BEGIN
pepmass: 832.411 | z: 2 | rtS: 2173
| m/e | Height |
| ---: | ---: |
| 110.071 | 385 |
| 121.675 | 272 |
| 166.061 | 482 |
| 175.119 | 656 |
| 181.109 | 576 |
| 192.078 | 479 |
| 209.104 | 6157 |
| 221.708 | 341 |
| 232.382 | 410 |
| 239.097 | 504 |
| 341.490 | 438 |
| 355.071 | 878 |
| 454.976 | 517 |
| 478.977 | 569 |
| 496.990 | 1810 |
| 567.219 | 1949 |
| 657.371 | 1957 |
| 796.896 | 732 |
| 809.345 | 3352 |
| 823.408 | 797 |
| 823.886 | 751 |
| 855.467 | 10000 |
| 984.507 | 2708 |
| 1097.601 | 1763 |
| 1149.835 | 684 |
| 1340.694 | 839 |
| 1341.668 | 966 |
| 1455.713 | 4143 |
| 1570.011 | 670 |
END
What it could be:
  AHNN[+0.9840]ELEPTPGNTLR, probability 0.60
  AHN[+0.9840]NELEPTPGNTLR, probability 0.35
From protein: DNA-directed RNA polymerase II subunit RPB1 (POLR2A, P24928) | Organism: Homo sapiens | Observed mass: 1662.807 Da
Peak annotations for the first candidate:
imm(H)	110.07
y1	175.12
a2	181.11
b2	209.10
b5	567.22
y6	657.37
y14++	796.90
b7	809.35
prec-H2O++	823.41
y8	855.47
y9	984.51
y10	1097.60
y12	1341.67
y13	1455.71

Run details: Source organism: Homo sapiens. The proteins had been digested by trypsin. Note that fragmentation was by HCD.